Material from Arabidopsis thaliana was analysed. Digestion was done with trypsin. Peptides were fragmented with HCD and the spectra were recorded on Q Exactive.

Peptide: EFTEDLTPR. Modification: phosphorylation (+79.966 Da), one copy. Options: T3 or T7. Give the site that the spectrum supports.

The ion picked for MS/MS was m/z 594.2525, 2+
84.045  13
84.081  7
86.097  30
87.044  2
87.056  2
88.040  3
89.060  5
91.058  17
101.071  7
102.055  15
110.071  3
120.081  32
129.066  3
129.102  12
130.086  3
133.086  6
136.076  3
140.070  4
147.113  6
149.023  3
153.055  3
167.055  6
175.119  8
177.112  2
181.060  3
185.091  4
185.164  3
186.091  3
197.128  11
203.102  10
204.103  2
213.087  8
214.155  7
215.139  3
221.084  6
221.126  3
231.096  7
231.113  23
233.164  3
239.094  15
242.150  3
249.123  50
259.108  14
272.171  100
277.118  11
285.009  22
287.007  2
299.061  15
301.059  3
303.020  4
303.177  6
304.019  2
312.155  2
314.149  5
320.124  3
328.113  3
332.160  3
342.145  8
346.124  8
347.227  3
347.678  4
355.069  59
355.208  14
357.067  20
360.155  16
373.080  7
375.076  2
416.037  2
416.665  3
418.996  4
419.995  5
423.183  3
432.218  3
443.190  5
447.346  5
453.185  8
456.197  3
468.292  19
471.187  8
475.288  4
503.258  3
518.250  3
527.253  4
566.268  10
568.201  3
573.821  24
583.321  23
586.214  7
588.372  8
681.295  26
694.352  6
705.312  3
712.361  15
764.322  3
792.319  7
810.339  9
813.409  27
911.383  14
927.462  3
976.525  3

For y4 at 566.268, y5 at 681.295 and y6 at 810.339, T7 gives a match and placement on T3 gives none. The position is T7, as in EFTEDLT[+79.9663]PR.

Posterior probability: 99%
Assignments: 84.045 imm(E-H2O), 86.097 imm(L/I), 88.040 imm(D), 102.055 a1, 120.081 imm(F), 175.119 y1, 203.102 internal TE-CO, 213.087 internal TE-H2O, 231.096 internal TE, 249.123 a2, 259.108 b2-H2O, 272.171 y2, 277.118 b2, 328.113 internal TED-H2O, 346.124 internal TED, 355.208 y3-H3PO4, 360.155 b3-H2O, 453.185 y3, 456.197 y7++, 468.292 y4-H3PO4, 566.268 y4, 583.321 y5-H3PO4, 681.295 y5, 712.361 y6-H3PO4, 810.339 y6, 813.409 y7-H3PO4, 911.383 y7